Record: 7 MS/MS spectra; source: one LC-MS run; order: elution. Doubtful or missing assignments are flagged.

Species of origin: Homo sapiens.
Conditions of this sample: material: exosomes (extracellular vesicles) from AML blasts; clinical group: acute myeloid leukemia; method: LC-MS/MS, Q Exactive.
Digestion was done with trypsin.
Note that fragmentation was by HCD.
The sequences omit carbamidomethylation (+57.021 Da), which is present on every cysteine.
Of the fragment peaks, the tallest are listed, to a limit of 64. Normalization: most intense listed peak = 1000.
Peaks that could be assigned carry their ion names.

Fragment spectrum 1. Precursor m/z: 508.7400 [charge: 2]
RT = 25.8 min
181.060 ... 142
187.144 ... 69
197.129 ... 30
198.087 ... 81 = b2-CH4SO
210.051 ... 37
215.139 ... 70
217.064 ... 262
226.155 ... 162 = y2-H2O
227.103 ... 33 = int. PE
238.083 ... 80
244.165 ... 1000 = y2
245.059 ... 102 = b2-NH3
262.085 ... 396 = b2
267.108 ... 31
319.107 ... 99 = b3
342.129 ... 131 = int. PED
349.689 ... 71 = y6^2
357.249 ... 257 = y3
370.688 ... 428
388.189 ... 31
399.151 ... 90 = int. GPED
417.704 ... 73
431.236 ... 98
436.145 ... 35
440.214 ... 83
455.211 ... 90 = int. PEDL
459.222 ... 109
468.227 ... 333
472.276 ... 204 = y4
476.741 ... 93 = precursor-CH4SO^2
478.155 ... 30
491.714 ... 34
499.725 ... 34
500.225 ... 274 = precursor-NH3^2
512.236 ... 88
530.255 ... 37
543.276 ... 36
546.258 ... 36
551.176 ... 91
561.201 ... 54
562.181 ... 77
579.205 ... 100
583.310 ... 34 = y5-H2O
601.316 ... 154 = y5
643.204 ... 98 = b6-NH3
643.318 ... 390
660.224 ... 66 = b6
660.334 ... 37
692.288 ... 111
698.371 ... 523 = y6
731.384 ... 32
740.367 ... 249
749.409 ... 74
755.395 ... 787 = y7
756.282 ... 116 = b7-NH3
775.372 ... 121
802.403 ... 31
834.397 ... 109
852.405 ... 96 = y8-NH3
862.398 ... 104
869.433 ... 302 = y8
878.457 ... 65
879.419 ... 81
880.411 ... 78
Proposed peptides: {"M(ox)NGPEDLPK": "99%"}
Mods: oxidation on M1 | Calculated monoisotopic mass: 1015.4644 Da | Precursor error: +1.0 ppm | Residues whose order the peaks leave open: P8-K9

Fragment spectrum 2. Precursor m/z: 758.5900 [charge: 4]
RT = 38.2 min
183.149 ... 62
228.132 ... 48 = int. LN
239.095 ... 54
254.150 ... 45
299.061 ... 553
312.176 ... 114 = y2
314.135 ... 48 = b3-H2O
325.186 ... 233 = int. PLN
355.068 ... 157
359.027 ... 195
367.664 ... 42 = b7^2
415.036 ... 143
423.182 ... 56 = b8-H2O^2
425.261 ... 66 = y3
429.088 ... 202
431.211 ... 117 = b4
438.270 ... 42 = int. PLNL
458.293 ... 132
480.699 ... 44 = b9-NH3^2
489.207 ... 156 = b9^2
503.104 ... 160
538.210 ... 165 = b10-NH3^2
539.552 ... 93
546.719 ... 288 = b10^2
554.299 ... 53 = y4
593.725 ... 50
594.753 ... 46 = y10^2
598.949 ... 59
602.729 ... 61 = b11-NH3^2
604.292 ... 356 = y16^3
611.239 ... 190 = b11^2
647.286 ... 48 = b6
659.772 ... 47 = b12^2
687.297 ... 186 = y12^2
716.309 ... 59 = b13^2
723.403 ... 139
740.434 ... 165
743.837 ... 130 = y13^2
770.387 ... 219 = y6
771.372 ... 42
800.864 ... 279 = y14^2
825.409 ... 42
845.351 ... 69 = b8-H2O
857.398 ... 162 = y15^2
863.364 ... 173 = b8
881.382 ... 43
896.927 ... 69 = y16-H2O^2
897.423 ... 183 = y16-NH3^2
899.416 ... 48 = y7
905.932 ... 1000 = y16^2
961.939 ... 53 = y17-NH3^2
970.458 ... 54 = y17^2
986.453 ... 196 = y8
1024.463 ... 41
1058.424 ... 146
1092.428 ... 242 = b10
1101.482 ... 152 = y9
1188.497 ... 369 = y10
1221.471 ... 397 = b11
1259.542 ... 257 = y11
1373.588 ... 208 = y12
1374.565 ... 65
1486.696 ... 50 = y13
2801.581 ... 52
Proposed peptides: {"GHHVTDSENDEPLNLNASDSESEELHR": "98%"}
Mods: none | Calculated monoisotopic mass: 3030.3187 Da | Precursor error: +4.0 ppm | Residues whose order the peaks leave open: G1-V4, T5-D6, S22-E23, H26-R27

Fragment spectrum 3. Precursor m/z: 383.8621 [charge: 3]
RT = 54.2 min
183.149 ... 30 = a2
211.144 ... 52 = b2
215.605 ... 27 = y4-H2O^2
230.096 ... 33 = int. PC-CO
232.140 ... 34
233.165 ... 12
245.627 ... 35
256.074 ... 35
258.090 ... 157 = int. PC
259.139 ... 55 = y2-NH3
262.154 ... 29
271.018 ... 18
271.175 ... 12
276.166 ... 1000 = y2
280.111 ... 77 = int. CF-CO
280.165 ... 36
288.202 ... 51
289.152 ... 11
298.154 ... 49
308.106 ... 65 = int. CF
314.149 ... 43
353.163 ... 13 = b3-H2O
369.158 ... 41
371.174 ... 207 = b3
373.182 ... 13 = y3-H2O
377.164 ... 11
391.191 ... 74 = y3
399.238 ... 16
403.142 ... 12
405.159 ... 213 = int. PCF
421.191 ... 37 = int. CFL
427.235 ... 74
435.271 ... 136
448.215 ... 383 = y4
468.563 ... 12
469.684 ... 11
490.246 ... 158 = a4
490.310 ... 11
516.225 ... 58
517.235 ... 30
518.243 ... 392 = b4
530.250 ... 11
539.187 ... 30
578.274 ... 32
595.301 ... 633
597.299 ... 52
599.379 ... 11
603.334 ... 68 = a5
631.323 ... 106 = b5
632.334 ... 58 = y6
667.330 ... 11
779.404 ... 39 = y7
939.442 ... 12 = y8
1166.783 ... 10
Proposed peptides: {"IPCFLAGDTR": "99%"}
Mods: only the fixed ones | Calculated monoisotopic mass: 1148.5648 Da | Precursor error: -0.3 ppm | Residues whose order the peaks leave open: I1-P2, T9-R10

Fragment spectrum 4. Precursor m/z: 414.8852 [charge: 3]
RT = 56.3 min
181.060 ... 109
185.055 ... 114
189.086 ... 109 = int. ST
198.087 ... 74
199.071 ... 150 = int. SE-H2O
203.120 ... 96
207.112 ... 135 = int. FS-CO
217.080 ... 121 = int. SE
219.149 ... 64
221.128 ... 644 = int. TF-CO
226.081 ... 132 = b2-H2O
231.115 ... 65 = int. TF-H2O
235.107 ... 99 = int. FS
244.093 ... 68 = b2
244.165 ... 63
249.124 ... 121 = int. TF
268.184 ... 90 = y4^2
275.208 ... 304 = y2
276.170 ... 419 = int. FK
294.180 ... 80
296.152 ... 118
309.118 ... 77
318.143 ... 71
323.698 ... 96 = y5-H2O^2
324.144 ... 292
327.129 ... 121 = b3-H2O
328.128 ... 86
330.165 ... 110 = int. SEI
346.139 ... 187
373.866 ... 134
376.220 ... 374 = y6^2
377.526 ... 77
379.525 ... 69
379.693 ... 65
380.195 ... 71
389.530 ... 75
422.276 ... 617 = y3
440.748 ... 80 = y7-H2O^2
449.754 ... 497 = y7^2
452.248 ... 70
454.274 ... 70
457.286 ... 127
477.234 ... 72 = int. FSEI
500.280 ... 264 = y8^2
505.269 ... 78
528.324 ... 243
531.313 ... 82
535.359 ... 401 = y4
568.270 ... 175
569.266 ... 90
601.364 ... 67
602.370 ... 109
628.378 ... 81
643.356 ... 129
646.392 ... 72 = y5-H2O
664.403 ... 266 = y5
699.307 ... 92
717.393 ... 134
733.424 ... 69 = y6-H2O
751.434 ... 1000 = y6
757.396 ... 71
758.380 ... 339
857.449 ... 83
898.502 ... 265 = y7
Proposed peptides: {"(ac)-NSTFSEIFKK": "99%"}
Mods: acetylation on the N-terminus | Calculated monoisotopic mass: 1241.6292 Da | Precursor error: +3.7 ppm | Residues whose order the peaks leave open: N1-S2

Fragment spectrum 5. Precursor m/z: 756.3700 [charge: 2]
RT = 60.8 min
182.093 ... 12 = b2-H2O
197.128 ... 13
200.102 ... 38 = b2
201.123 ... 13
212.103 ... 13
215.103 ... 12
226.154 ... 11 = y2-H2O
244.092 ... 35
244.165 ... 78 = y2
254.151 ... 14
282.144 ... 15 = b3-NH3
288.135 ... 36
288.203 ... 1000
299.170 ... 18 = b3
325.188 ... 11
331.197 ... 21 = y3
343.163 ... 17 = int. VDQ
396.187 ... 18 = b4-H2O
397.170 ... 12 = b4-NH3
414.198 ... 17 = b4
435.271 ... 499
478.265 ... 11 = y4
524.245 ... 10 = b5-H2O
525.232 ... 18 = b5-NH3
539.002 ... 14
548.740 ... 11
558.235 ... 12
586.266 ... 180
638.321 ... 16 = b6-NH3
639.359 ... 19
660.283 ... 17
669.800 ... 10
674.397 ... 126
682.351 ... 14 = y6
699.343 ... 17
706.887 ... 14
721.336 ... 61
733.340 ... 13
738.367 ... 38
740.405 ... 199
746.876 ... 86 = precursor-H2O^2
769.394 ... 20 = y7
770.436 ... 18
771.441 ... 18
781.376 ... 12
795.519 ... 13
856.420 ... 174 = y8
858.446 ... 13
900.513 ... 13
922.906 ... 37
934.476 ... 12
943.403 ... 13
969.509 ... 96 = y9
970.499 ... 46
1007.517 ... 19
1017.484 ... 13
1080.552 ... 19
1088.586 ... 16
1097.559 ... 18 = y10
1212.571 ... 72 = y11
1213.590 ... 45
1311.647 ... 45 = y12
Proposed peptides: {"QAVDQISSGFFSPK at M+1": "90%"}
Mods: none | Calculated monoisotopic mass: 1509.7464 Da | Residues whose order the peaks leave open: Q1-A2, G9-F10, P13-K14

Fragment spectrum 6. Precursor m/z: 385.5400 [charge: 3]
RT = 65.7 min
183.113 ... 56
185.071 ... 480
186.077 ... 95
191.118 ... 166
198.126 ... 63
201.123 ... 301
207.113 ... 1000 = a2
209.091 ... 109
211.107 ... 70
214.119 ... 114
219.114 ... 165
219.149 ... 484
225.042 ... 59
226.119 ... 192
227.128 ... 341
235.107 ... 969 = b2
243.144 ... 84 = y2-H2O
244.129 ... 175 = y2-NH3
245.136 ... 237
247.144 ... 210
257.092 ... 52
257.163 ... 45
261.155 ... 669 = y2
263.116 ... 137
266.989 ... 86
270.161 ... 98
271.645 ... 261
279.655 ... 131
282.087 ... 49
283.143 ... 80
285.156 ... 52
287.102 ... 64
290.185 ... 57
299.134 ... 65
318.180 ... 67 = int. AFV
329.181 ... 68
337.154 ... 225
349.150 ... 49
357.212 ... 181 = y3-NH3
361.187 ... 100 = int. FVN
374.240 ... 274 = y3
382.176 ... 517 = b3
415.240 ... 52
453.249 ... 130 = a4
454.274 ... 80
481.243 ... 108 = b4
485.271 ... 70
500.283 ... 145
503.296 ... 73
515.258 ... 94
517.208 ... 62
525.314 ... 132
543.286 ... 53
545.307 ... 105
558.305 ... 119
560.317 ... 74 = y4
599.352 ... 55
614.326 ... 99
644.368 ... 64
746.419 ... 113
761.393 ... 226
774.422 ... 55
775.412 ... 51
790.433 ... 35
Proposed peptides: {"YAFVNWINK": "99%"}
Mods: none | Calculated monoisotopic mass: 1153.5920 Da | Precursor error: +5.3 ppm | Residues whose order the peaks leave open: Y1-A2, N8-K9

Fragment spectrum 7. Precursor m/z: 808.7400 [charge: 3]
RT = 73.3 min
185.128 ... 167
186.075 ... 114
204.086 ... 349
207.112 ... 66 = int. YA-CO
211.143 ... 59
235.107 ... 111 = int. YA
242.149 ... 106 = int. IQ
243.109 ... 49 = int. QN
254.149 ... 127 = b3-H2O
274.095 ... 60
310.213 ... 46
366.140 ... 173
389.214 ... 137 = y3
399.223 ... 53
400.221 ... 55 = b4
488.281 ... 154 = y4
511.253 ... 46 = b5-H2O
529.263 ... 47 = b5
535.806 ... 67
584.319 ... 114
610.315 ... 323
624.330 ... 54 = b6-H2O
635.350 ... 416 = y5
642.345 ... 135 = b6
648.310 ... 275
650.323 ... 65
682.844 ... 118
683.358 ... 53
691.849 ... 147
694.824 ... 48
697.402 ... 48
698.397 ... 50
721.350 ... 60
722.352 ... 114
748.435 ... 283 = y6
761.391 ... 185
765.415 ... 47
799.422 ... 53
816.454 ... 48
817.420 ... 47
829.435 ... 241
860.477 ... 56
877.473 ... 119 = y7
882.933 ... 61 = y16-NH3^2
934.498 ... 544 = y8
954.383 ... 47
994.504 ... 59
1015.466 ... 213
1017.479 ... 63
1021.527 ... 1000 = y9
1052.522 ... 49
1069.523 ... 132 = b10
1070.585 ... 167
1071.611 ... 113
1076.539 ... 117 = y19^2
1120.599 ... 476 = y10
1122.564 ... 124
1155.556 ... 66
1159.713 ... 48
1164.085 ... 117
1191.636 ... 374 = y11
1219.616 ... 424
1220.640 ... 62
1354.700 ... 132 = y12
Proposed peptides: {"GTIQELGQNQYAVSGEIFVVDR at M+1": "75%", "GTIQELGQN(deam)QYAVSGEIFVVDR": "5%"}